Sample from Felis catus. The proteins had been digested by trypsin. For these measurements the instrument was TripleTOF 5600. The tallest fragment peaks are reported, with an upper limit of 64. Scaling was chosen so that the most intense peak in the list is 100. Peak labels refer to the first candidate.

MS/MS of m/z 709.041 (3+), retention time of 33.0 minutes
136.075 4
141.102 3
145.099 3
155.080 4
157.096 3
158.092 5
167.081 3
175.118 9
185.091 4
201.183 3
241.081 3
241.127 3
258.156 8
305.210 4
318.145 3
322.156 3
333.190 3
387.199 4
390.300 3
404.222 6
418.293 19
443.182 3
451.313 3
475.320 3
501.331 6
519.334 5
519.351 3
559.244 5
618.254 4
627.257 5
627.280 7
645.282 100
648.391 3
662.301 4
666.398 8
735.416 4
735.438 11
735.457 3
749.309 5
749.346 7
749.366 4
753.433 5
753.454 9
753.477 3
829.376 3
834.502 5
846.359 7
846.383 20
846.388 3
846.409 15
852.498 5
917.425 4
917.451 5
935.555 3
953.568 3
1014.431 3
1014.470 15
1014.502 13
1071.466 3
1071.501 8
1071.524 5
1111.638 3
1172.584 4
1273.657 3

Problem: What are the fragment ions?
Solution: {"internal GP": 155.080, "internal PS-CO": 157.096, "y1-NH3+": 158.092, "internal PS-H2O": 167.081, "y1+": 175.118, "internal PS": 185.091, "y2-H2O+": 258.156, "intact tag": 305.210, "y3+": 333.190, "y4-NH3+": 387.199, "a1+": 390.300, "y4+": 404.222, "b1+": 418.293, "b2-H2O+": 501.331, "b2+": 519.351, "y6-NH3+": 645.282, "b3-H2O+": 648.391, "y6+": 662.301, "b3+": 666.398, "b4-H2O+": 735.438, "y7+": 749.346, "b4+": 753.454, "y8-NH3+": 829.376, "b5-H2O+": 834.502, "y8+": 846.388, "b5+": 852.498, "y9+": 917.425, "b6-H2O+": 935.555, "b6+": 953.568, "y10+": 1014.470, "y11+": 1071.501, "b8+": 1111.638}

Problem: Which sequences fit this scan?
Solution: (itraq8)-LTFSVTTGPAPSEEAGTR, very strong, 99%

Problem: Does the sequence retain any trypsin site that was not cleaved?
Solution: Zero missed sites.

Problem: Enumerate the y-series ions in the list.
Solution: y1, y3, y4, y6, y7, y8, y9, y10 and y11.

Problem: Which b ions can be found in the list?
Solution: b1, b2, b3, b4, b5, b6 and b8.